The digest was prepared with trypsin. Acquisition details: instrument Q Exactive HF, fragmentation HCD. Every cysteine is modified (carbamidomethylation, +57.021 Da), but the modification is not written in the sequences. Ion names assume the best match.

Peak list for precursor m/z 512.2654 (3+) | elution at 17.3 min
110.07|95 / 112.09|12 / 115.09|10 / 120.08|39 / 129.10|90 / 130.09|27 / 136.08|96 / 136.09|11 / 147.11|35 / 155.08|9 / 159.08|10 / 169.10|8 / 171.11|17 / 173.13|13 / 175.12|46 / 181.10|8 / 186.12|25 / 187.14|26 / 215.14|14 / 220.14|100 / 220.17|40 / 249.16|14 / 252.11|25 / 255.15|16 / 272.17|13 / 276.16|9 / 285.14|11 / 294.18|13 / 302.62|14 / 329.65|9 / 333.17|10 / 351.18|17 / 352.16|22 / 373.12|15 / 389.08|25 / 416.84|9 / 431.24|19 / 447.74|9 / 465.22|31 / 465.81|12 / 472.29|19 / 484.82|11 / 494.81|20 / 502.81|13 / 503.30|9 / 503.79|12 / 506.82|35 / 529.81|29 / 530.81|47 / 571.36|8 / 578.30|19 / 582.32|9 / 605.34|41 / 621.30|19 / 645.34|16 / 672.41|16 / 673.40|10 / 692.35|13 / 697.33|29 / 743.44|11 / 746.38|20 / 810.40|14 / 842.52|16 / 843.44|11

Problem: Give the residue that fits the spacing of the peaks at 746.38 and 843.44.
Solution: Between the peaks lies a gap of 97.06, matching proline (P), for which the residue mass is 97.05.

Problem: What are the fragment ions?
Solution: 110.07 is imm(H); 120.08 is imm(F); 129.10 is y1-H2O+; 130.09 is y1-NH3+; 147.11 is y1+; 186.12 is a2+; 294.18 is y2+; 333.17 is b3-H2O+; 351.18 is b3+; 352.16 is internal VDH; 431.24 is y3+; 465.22 is b4+; 578.30 is b5+; 621.30 is b11++; 645.34 is y5+; 692.35 is b6+; 697.33 is internal PTVDHF; 746.38 is y6+; 843.44 is y7+

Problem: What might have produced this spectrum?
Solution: NVHNINPTVDHFK 99%

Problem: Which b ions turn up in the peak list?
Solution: b3, b4, b5, b6 and b11.

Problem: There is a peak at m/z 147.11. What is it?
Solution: The signal at m/z 147.11 is annotated y1+: the last residue (K), charge 1+.

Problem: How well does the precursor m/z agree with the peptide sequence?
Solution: The calculated m/z comes out at 512.2636, for an error of +3.6 ppm.